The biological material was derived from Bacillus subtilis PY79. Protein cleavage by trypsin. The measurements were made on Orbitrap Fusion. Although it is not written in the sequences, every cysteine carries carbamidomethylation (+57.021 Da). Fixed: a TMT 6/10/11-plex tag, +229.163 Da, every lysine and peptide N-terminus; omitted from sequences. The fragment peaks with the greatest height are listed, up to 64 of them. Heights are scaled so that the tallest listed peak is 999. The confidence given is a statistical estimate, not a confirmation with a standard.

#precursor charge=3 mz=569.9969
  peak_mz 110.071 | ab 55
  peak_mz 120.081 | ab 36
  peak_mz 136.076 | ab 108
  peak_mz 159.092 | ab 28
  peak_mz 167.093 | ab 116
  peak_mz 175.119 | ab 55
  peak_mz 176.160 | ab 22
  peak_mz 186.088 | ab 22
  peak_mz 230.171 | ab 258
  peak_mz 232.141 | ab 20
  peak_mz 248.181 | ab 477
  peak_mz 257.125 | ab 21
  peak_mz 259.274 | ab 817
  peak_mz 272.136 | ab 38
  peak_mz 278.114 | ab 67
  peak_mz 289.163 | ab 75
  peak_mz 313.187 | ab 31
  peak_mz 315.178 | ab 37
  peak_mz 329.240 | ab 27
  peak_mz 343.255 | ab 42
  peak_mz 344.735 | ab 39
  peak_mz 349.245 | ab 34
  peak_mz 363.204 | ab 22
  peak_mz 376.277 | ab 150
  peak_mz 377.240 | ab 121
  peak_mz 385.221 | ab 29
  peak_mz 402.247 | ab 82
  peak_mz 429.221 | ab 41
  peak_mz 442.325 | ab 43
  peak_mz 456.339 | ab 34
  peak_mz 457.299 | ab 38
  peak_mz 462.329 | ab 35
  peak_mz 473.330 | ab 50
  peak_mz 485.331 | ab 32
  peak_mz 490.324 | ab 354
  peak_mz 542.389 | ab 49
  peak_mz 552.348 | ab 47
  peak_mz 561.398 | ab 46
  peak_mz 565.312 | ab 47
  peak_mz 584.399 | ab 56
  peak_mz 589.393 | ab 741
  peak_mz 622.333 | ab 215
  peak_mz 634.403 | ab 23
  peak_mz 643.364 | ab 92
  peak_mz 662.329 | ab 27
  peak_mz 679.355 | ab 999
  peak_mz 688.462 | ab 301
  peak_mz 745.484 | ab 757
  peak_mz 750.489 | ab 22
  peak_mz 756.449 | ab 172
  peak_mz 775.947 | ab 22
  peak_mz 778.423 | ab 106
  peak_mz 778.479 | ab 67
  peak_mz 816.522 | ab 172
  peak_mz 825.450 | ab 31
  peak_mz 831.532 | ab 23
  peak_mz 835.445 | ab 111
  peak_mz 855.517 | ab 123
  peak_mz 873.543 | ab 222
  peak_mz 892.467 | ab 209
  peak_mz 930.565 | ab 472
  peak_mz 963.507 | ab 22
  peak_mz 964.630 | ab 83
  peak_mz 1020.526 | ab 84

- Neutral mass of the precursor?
  With 1.00728 as the proton mass, (m/z − 1.00728) × 3 = 1706.969 Da.

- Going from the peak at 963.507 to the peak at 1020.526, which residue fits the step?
  The gap amounts to 57.019; the matching residue is glycine (G) at residue mass 57.021.

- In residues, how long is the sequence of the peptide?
  16 residues in total.

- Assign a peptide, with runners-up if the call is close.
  {"FLVVGAGGVGGYIGGR": 0.99}

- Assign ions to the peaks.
  120.08: imm. F, 136.08: imm. Y, 175.12: y1, 186.09: internal GAG, 230.17: intact tag, 232.14: y2, 272.14: y3-NH3, 278.11: internal GGY, 289.16: y3, 349.25: a1, 377.24: b1, 385.22: y4-NH3, 402.25: y4, 462.33: a2, 490.32: b2, 561.40: a3, 565.31: y5, 589.39: b3, 622.33: y6, 662.33: y7-NH3, 679.36: y7, 688.46: b4, 745.48: b5, 778.42: y8, 816.52: b6, 835.45: y9, 873.54: b7, 892.47: y10, 930.57: b8, 963.51: y11, 1020.53: y12

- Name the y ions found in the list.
  y1, y2, y3, y4, y5, y6, y7, y8, y9, y10, y11 and y12.

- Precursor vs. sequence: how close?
  The calculated m/z comes out at 569.9963, for an error of +1.0 ppm.